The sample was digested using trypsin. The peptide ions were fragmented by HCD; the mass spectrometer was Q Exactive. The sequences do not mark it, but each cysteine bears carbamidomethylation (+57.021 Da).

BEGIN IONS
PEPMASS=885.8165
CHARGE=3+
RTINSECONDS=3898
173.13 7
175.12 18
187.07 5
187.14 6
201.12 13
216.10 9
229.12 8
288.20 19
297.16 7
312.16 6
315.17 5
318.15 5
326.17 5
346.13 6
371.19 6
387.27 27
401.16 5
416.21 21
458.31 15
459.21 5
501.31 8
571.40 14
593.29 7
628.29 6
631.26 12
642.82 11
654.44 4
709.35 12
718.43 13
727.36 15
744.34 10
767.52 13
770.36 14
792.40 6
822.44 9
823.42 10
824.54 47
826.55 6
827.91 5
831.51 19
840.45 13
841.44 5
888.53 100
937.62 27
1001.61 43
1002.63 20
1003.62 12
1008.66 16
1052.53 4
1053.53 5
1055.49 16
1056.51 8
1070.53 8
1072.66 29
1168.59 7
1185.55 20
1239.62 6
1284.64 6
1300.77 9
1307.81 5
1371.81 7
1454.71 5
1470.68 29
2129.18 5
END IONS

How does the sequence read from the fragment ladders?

With a charge of 3+, the precursor at m/z 885.8165 amounts to 2654.428 Da as a neutral molecule.

y series | from C-terminus | start H2O + H+ (19.018):
y1 175.12: +156.10 = R
y2 288.20: +113.08 = L/I
y3 387.27: +99.07 = V
y4 458.31: +71.04 = A
y5 571.40: +113.09 = L/I
y6 718.43: +147.03 = M(+15.99)
y7 831.51: +113.08 = L/I
y8 888.53: +57.02 = G
y9 1001.61: +113.08 = L/I
y10 1072.66: +71.05 = A
y12 1300.77: +228.11 = a gap, perhaps D + L/I, or E + V, or M + P
y13 1371.81: +71.04 = A
Beyond the last y ion, up to the whole peptide (MH+): 1283.62 = an unread stretch

b series from the N-terminal end, starting value H+ (1.007):
b2 201.12: +200.11 = a gap, perhaps L/I + S, or T + V
b3 315.17: +114.05 = N
b4 416.21: +101.04 = T
b6 628.29: +212.08 = a gap, perhaps D + P
b7 727.36: +99.07 = V
b8 840.45: +113.09 = L/I
b10 1070.53: +230.08 = a gap, perhaps E + T
b11 1185.55: +115.02 = D
b? 1470.68: +285.13 = a gap, perhaps E + R, or V + W

Between the cleavages of b 1185.55 and y 1371.81, by the precursor mass: 99.08 = V
Between the cleavages of b 1470.68 and y 1300.77, by the precursor mass: 115.01 = D
Between the cleavages of b 1470.68 and y 1072.66, by the precursor mass: 113.10 = L/I

Putting the steps together: <gap 200.11>NT<gap 212.08>VL<gap 230.08>DVADLALGLM(ox)LAVLR. This is not a full sequence. Mass does not tell L from I, so L stands for either.

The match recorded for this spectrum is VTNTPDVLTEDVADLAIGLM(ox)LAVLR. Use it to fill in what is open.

200.11 = VT (calculated 200.116)
212.08 = PD (calculated 212.080)
230.08 = TE (calculated 230.090)
Whole peptide: calculated 2654.420 Da, measured 2654.428.

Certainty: very high, 99%
Peaks accounted for: 173.13 a2 | 175.12 y1 | 187.07 internal AD | 201.12 b2 | 216.10 internal TN | 229.12 internal DL | 288.20 y2 | 297.16 b3-H2O | 312.16 internal PDV | 315.17 b3 | 318.15 internal GLM(ox) | 346.13 internal TED | 371.19 internal ADLA | 387.27 y3 | 401.16 internal DVAD | 416.21 b4 | 458.31 y4 | 459.21 internal LTED | 501.31 y9^2 | 571.40 y5 | 628.29 b6 | 709.35 b7-H2O | 718.43 y6 | 727.36 b7 | 767.52 y7-CH4SO | 822.44 b8-H2O | 823.42 b8-NH3 | 824.54 y8-CH4SO | 831.51 y7 | 840.45 b8 | 888.53 y8 | 937.62 y9-CH4SO | 1001.61 y9 | 1008.66 y10-CH4SO | 1052.53 b10-H2O | 1053.53 b10-H2O+i | 1070.53 b10 | 1072.66 y10 | 1185.55 b11 | 1284.64 b12 | 1300.77 y12 | 1307.81 y13-CH4SO | 1371.81 y13 | 1470.68 b14